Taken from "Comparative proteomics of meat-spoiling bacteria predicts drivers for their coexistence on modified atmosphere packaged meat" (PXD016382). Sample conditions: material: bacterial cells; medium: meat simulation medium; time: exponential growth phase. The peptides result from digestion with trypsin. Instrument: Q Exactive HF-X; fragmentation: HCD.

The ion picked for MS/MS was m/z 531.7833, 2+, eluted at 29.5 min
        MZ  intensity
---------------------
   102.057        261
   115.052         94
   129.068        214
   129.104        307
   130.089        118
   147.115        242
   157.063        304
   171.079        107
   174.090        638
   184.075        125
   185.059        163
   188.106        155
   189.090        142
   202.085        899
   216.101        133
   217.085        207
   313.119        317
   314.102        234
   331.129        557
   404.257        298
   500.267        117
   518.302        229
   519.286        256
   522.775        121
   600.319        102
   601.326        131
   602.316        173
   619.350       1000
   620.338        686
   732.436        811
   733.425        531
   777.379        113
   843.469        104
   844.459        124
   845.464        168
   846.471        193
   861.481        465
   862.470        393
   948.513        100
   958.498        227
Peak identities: imm(E) at 102.057, y1-H2O at 129.104, y1-NH3 at 130.089, y1 at 147.115, a2 at 174.090, b2-H2O at 184.075, b2-NH3 at 185.059, int(TN-CO) at 188.106, int(SE-CO) at 189.090, b2 at 202.085, int(TN) at 216.101, int(SE) at 217.085, b3-H2O at 313.119, b3-NH3 at 314.102, b3 at 331.129, y4 at 404.257, y5 at 518.302, parent-H2O++ at 522.775, y6 at 619.350, y7 at 732.436, y8-H2O at 843.469, y8-NH3 at 844.459, y8 at 861.481, y9 at 948.513
Match: NSEITNGSIK
Chance of being right: 0.99
Error: +15.7 ppm | Matched intensity: 67% | Bond coverage: 7 of 9 | Source protein: ABC transporter ATP-binding protein (oppD, A0A1D2K3E4) | Species: Brochothrix thermosphacta